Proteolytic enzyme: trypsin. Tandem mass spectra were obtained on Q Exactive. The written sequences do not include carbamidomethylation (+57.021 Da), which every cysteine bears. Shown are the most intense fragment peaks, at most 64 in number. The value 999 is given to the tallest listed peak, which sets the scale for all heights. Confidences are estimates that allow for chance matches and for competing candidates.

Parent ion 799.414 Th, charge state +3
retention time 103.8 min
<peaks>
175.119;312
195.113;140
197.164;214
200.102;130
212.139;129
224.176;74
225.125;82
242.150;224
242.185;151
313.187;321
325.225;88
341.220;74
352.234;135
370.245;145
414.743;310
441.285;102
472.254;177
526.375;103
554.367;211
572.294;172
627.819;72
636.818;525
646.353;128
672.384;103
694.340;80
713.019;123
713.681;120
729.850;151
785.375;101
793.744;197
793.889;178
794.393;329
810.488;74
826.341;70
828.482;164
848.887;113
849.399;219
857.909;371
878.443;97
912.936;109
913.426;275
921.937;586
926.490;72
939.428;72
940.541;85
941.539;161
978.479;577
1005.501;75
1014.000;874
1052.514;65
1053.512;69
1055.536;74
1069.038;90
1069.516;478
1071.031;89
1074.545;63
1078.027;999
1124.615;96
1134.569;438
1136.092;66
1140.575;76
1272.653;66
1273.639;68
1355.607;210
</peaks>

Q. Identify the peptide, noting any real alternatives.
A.
1) KIQALQQQADEAEDRAQGLQR (prob. 99%)

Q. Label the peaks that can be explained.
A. 1078.027: y19^2, 1014.000: y18^2, 921.937: y16^2, 978.479: y17^2, 636.818: y11^2, 1069.516: y19-17^2, 1134.569: y20^2, 857.909: y15^2, 794.393: y14^2 isotope, 313.187: internal IQA, 175.119: y1, 414.743: y7^2, 913.426: y16-17^2, 242.150: internal IQ, 849.399: y15-17^2, 554.367: b5, 793.744: parent-17^3, 793.889: y14^2, 472.254: y8^2, 572.294: y10^2, 828.482: y7, 242.185: b2, 729.850: y13^2, 370.245: b3, 352.234: b3-18, 200.102: internal QA, 212.139: b4-18^2, 912.936: y16-18^2, 526.375: a5, 672.384: y6, 441.285: b4, 785.375: y14-17^2, 1124.615: b10, 1069.038: y19-18^2, 694.340: y12^2, 810.488: b7, 1055.536: y9-17, 224.176: b2-18, 627.819: y11-18^2, 926.490: y8-17

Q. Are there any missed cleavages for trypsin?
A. No cut occurred after K1 and R15, so the count is 2.

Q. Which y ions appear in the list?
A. y1, y6, y7, y8, y10, y11, y12, y13, y14, y15, y16, y17, y18, y19 and y20.

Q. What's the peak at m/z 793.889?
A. m/z 793.889 is labelled y14^2, which refers to the last 14 residues (QADEAEDRAQGLQR), charge 2+.

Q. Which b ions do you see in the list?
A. b2, b3, b4, b5, b7 and b10.